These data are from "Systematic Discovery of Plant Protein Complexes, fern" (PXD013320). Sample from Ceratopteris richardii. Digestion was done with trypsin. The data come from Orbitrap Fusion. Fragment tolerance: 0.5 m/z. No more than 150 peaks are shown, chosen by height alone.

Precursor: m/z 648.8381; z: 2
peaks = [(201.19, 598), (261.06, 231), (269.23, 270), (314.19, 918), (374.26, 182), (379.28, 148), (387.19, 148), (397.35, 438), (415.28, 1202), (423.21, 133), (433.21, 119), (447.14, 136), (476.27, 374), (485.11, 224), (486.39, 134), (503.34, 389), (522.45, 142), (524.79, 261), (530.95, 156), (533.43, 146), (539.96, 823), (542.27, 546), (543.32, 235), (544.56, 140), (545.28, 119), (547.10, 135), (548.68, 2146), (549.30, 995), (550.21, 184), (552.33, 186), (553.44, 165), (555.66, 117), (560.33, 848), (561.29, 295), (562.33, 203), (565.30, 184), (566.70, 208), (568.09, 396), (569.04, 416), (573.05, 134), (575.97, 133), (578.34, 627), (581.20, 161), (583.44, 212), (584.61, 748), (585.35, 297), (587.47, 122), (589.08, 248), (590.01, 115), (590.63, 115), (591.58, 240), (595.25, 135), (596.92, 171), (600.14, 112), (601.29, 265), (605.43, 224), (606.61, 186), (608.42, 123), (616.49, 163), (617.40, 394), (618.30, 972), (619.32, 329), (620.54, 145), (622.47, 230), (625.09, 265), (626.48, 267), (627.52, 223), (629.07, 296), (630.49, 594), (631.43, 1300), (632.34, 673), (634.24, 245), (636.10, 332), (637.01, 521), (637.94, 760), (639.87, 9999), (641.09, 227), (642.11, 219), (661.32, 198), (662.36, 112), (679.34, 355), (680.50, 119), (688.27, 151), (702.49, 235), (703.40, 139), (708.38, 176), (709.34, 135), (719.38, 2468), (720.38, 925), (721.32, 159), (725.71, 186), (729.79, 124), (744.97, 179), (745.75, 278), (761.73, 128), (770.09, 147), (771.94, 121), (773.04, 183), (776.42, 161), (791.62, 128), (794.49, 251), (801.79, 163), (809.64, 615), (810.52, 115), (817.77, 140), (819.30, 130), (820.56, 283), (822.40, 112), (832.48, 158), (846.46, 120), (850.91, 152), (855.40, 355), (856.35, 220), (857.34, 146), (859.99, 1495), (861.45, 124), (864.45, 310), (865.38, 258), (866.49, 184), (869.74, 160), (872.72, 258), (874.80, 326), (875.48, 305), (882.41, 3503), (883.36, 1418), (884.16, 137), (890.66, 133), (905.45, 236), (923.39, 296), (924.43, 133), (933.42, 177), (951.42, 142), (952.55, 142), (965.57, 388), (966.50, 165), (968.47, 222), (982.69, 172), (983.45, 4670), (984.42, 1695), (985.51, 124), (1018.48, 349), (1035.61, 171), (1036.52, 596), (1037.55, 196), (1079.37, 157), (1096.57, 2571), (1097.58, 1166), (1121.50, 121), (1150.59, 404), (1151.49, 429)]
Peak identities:
503.34 y4
618.30 y5 +D
719.38 y6 +T
882.41 y7 +Y
983.45 y8 +T
1096.57 y9 +L
548.68 y9++
201.19 b2 +SL
314.19 b3 +L
415.28 b4 +T
578.34 b5 +Y
679.34 b6 +T
794.49 b7 +D
923.39 b8 +E
1036.52 b9 +L
1150.59 b10 +N
601.29 y5-NH3
864.45 y7-H2O
539.96 y9-H2O++
397.35 b4-H2O
560.33 b5-H2O
905.45 b8-H2O
1018.48 b9-H2O
639.87 p-H2O++
561.29 b5-H2O M+1
619.32 y5 M+1
680.50 b6 M+1
720.38 y6 M+1
883.36 y7 M+1
924.43 b8 M+1
984.42 y8 M+1
1037.55 b9 M+1
1097.58 y9 M+1
Ranking: {"SLLTYTDELNK": 0.99}
PTMs: none; Precursor error: +0.6 ppm; Share of listed intensity explained: 59%; Precursor neutral mass: 1295.662 Da; Stretches of unproven order: S1-L2